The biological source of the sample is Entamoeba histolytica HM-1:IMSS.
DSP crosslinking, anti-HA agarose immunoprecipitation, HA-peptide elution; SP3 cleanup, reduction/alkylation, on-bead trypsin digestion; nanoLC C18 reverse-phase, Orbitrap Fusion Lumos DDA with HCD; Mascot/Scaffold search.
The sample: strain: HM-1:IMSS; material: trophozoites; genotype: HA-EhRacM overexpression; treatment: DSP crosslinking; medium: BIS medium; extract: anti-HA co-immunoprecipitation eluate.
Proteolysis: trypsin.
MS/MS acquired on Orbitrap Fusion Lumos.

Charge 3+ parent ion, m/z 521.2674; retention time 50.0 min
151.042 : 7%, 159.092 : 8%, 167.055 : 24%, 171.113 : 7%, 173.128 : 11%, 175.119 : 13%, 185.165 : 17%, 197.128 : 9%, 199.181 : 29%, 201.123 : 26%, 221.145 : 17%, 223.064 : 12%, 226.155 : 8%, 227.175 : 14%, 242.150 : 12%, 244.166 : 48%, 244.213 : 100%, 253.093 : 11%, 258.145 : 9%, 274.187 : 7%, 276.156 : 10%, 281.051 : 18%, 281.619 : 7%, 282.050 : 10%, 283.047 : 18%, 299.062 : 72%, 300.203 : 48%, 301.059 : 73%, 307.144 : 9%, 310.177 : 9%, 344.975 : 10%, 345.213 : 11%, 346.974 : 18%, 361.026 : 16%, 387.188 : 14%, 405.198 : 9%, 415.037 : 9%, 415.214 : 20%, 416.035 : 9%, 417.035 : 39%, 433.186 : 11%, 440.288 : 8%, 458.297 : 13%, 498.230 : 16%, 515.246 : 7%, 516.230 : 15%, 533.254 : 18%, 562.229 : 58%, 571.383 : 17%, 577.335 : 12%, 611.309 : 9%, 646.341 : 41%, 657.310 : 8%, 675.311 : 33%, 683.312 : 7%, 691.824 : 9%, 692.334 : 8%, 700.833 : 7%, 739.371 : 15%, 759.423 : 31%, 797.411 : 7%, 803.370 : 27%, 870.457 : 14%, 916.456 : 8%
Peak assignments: y2 +EK 276.156, y3 +E 405.198, y4 +Q 533.254, y5 +L 646.341, y6 +I 759.423, b3 +RM(+15.99)E 433.186, b4 +E 562.229, b4 2+ 281.619, b5 +L 675.311, b6 +Q 803.370, b7 +I 916.456, y2-H2O 258.145, y3-H2O 387.188, y4-H2O 515.246, y4-NH3 516.230, y7-NH3 870.457, b4-CH4SO 498.230, b5-H2O 657.310, b6-CH4SO 739.371
Match: RM(+15.99)EELQILQEEK (prob. 99%)
Modifications: oxidation on M2
Formula: C65H112N18O24S
Monoisotopic mass: 1560.7818 Da
Bond coverage: 8 of 11
Protein match: Leucine-rich repeat containing protein (EHI_119950, C4M989)
Protein positions: 280-291
Organism: Entamoeba histolytica